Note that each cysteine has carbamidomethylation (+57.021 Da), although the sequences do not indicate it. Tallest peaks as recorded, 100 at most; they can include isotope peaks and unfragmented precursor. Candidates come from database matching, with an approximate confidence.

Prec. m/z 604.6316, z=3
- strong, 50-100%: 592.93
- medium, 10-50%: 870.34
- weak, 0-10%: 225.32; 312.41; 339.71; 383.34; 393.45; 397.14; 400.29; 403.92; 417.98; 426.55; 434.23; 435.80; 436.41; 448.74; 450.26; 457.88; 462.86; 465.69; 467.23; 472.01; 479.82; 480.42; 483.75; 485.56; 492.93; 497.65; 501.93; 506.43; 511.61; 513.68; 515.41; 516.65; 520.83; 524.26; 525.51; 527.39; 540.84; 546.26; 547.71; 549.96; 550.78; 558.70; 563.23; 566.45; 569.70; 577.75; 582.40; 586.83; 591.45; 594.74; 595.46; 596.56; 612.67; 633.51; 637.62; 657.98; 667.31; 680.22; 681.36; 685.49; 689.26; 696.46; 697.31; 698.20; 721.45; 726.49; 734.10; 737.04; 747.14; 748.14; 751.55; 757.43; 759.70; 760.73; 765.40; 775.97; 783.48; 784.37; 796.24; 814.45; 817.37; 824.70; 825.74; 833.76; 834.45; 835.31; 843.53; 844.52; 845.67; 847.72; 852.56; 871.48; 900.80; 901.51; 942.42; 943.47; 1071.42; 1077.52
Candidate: SGSDAKPSLVSSTDWFK (secure)
Chemical formula: C80H122N20O28
Monoisotopic mass: 1810.8737 Da
Matched intensity: 32%
Cleavages seen: 7 of 16
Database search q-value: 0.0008
Protein match: glucan endo-1,3-beta-D-glucosidase (M408DRAFT_328467, A0A0C2XM67)
Neutral mass: 1810.873 Da
Stretches of unproven order: S1-G2, S3-L9, D14-F16
What each peak is:
b5-H2O	400.29
y7(2+)	435.80
b10-H2O(2+)	462.86
b10(2+)	472.01
y8(2+)	485.56
b11-H2O(2+)	506.43
b11(2+)	515.41
b12-H2O(2+)	549.96
y4	595.46
b14-H2O(2+)	657.98
y5	696.46
y5 M+1	697.31
y6	783.48
y6 M+1	784.37
b16(2+)	833.76
y15(2+)	834.45
b9	843.53
b9 M+1	844.52
y7	870.34
y7 M+1	871.48
b10	942.42
b10 M+1	943.47

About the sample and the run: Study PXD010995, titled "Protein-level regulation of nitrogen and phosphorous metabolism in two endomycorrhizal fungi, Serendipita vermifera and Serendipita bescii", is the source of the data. organism=Serendipita vermifera MAFF 305830. The study characterises how two endomycorrhizal Serendipitaceae fungi, Serendipita vermifera and Serendipita bescii, respond at the protein level to nitrogen or phosphorus starvation in vitro. Each fungus was grown in control, nitrogen-starved and phosphorus-starved conditions in biological triplicate, and the culture supernatant proteome was profiled, mostly with duplicate injections. The sample: method: 2D LC-MS/MS, LTQ Orbitrap. enzyme=trypsin. Fragment masses are of low resolution, good to about 0.5 m/z.